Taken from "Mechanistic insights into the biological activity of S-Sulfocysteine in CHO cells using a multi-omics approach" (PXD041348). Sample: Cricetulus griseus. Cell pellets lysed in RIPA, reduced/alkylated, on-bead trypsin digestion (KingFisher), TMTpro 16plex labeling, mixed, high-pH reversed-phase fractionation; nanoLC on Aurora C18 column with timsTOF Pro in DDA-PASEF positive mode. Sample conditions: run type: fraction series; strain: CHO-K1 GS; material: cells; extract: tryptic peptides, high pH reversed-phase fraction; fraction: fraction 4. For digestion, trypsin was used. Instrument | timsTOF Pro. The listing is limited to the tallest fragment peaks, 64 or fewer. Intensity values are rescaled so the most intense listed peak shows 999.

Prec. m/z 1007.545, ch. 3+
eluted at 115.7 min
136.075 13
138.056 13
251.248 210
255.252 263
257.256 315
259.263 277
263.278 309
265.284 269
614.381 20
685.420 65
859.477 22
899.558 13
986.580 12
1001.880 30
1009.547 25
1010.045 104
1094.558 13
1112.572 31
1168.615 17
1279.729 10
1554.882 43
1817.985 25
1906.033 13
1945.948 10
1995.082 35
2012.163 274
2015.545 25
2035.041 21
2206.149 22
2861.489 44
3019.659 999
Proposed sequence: [+304.2071]-LK[+304.2071]DAENFQYTSESTLAYK[+304.2071] (probable)
Intensity explained: 9%; Bond coverage: 8 of 17; Protein: NAD(P)H dehydrogenase [quinone] 1 (Nqo1, G3I015); Taxon: Cricetulus griseus; Neutral mass: 3019.613 Da; Residues the ladder does not order: L1-N6, F7-Q8, T10-S11, T14-L15, Y17-K18
Interpreted peaks: 614.381 (y2+), 685.420 (y3+), 899.558 (y5+), 986.580 (y6+), 1279.729 (b6+), 1554.882 (b8+), 859.477 (b9++), 1906.033 (b11+), 2035.041 (b12+), 1168.615 (b15++), 2206.149 (b14-NH3+), 1001.880 (p-NH3+++), 136.075 (Y immonium)